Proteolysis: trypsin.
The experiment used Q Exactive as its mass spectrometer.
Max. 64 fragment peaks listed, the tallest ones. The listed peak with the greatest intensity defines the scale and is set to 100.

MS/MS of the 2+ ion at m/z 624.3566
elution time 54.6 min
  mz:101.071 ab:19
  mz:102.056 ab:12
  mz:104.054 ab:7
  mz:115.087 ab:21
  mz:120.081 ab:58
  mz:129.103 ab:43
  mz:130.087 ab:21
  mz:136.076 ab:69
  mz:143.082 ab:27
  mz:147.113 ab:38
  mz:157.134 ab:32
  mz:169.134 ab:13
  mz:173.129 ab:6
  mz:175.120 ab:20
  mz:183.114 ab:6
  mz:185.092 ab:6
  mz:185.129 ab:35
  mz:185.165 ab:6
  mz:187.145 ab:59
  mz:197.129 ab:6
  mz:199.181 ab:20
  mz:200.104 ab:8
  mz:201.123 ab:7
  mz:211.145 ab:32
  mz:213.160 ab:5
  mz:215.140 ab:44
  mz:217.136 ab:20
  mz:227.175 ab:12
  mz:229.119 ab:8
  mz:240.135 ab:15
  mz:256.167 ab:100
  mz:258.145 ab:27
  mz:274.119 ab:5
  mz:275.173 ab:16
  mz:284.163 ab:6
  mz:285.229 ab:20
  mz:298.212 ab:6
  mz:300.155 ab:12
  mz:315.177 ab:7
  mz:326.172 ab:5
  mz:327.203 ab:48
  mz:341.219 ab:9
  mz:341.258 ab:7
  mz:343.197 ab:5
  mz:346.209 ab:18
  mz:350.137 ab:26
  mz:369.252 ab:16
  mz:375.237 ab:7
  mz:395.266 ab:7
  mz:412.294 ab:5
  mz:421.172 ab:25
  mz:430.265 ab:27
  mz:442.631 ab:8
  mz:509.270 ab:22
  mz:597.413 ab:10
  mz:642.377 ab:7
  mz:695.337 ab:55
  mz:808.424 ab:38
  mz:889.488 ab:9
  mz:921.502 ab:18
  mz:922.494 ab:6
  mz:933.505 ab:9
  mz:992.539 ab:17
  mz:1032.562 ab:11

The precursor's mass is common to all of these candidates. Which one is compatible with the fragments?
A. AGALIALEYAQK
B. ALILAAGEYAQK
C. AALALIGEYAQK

C: AALALIGEYAQK. Matched b and y fragment ions: 5 for A, 7 for B and 11 for C.

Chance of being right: 0.99
Fragment matches: Q immonium = 101.071; E immonium = 102.056; a2 = 115.087; y1-H2O = 129.103; y1-NH3 = 130.087; Y immonium = 136.076; b2 = 143.082; y1 = 147.113; internal AL-CO = 157.134; internal AL = 185.129; internal LI-CO = 199.181; internal AQ = 200.104; internal LI = 227.175; b3 = 256.167; y2-NH3 = 258.145; y2 = 275.173; internal LAL = 298.212; internal IGE = 300.155; b4 = 327.203; y3 = 346.209; internal GEY = 350.137; internal ALAL = 369.252; internal GEYA = 421.172; y4 = 509.270; y6 = 695.337; y7 = 808.424; y8 = 921.502; y9 = 992.539